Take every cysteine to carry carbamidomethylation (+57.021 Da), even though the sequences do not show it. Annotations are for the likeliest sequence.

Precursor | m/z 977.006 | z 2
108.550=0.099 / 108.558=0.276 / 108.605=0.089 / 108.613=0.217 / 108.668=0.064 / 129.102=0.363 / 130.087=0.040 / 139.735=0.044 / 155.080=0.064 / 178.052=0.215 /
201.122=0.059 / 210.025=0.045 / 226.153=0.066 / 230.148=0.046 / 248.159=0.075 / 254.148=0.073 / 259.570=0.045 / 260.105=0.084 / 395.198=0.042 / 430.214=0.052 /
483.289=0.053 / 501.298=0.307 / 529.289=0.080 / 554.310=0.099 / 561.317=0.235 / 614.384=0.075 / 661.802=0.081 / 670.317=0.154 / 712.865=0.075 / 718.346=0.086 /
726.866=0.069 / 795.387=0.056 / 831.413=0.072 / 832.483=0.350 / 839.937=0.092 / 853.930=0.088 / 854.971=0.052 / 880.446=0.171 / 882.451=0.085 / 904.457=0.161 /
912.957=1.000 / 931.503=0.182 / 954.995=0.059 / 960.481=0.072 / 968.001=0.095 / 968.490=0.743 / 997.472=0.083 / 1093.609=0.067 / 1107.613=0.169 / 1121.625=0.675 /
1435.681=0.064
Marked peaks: 968.490 precursor-17^2; 129.102 y1-18; 501.298 y5; 670.317 b11^2; 968.001 precursor-18^2; 718.346 b12-17^2; 260.105 b2; 997.472 b8; 661.802 b11-17^2; 529.289 b4; 248.159 y2; 712.865 y13^2; 614.384 y6; 254.148 int PGV; 726.866 b12^2; 1093.609 y10; 1435.681 b12-17; 795.387 b14-17^2; 483.289 y5-18; 230.148 y2-18; 130.087 y1-17
Top candidate: VCLREMAHRGELPGVTK, 90%
Modifications: only the fixed ones; Theoretical neutral mass: 1952.0084 Da; Share of listed intensity explained: 36%; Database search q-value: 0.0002; Source protein: Small ribosomal subunit protein uS14B (rpsZ, P66417); Measured neutral mass: 1951.997 Da; Residues whose order the peaks leave open: V1-C2, L3-R4, E5-A7, R9-E11, P13-V15, T16-K17

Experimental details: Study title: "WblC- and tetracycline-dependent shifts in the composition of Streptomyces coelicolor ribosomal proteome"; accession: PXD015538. The sample is from Streptomyces coelicolor A3(2). Sample details: strain: A3(2); material: 70S ribosome fraction; genotype: wild type; treatment: untreated. Protein cleavage by trypsin. Instrument used: Q Exactive. Fragmentation used: HCD.